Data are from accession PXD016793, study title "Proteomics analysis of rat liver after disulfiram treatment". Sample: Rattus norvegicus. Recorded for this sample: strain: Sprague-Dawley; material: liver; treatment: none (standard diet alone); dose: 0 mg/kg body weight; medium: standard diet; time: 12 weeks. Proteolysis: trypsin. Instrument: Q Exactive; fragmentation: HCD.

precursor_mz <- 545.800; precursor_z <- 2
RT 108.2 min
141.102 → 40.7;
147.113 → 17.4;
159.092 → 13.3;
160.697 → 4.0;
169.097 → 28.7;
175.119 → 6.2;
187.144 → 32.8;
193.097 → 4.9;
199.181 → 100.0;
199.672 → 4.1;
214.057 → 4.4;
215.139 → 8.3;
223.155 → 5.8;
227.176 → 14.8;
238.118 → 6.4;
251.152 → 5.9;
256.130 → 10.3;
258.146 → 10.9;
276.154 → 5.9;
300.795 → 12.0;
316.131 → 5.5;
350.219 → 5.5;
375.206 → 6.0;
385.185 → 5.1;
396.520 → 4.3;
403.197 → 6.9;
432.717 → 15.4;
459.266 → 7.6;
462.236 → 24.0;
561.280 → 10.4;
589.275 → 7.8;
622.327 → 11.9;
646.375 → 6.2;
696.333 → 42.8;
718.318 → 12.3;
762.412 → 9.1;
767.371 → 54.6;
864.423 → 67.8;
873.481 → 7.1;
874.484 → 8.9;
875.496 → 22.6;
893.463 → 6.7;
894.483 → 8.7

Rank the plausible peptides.
1) LLPASFWEK (confidence 0.99)

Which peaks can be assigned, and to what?
141.102: internal-PA-CO; 147.113: y1; 159.092: immonium W; 169.097: internal-PA; 199.181: a2; 227.176: b2; 238.118: internal-PAS-H2O; 256.130: internal-PAS; 258.146: y2-H2O; 276.154: y2; 316.131: internal-WE; 403.197: internal-PASF; 432.717: y7++; 462.236: y3; 589.275: internal-PASFW; 696.333: y5; 718.318: internal-PASFWE; 767.371: y6; 864.423: y7

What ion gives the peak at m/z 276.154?
The ion observed at m/z 276.154 is y2. It represents the last 2 residues (EK), charge 1+.

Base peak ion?
Assignment for m/z 199.181: a2, i.e. the first 2 residues (LL), charge 1+, minus CO.